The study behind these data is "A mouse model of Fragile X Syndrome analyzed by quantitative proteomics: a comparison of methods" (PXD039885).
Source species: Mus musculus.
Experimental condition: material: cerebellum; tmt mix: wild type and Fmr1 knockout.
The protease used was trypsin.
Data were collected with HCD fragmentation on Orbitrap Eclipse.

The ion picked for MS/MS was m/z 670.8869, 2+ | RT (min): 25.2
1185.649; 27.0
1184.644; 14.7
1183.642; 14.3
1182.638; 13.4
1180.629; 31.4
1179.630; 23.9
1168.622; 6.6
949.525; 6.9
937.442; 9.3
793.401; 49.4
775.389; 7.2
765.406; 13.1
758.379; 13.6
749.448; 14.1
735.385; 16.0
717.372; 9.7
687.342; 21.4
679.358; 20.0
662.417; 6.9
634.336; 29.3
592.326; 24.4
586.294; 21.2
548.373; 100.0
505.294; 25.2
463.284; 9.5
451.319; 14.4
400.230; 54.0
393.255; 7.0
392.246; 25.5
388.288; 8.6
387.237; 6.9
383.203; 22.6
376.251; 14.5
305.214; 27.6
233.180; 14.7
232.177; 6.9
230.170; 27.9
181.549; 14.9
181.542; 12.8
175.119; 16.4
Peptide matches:
1. (tmtpro)-SAESNPK(tmtpro), high, 99%
Mass error: -0.0 ppm; Backbone bonds with an ion: 6 of 6; Organism: Mus musculus; Precursor neutral mass: 1339.759 Da
What each peak is:
1185.649; 27.0 ?
1184.644; 14.7 ?
1183.642; 14.3 ?
1182.638; 13.4 ?
1180.629; 31.4 ?
1179.630; 23.9 ?
1168.622; 6.6 ?
949.525; 6.9 y(6)
937.442; 9.3 ?
793.401; 49.4 b(5)
775.389; 7.2 b(5)-H2O
765.406; 13.1 a(5)
758.379; 13.6 ?
749.448; 14.1 y(4)
735.385; 16.0 ?
717.372; 9.7 ?
687.342; 21.4 ?
679.358; 20.0 b(4)
662.417; 6.9 y(3)
634.336; 29.3 ?
592.326; 24.4 b(3)
586.294; 21.2 ?
548.373; 100.0 y(2)
505.294; 25.2 ?
463.284; 9.5 b(2)
451.319; 14.4 y(1)
400.230; 54.0 ?
393.255; 7.0 ?
392.246; 25.5 b(1)
388.288; 8.6 ?
387.237; 6.9 ?
383.203; 22.6 ?
376.251; 14.5 ?
305.214; 27.6 tag ion
233.180; 14.7 ?
232.177; 6.9 ?
230.170; 27.9 ?
181.549; 14.9 ?
181.542; 12.8 ?
175.119; 16.4 ?